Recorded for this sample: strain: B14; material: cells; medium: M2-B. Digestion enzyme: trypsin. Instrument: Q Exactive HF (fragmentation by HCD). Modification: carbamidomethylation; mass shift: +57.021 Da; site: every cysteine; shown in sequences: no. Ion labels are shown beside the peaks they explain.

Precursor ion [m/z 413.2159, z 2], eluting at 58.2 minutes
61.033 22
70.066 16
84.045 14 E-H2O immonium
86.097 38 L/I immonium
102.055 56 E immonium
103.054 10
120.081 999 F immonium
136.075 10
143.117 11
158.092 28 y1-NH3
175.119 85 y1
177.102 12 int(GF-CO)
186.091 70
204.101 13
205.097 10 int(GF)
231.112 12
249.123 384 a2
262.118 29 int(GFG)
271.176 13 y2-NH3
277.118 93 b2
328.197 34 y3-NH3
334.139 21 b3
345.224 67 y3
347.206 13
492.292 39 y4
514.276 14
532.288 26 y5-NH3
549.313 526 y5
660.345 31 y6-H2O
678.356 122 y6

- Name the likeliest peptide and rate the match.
  - FEGFGLR (prob. 0.99)

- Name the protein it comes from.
  Uncharacterized protein (PBR_2772, D8DZ59), residues 251 to 257; the same sequence is also encoded elsewhere (other genes: 1).

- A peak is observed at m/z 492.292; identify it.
  Identity of m/z 492.292: y4 - the last 4 residues (FGLR), charge 1+.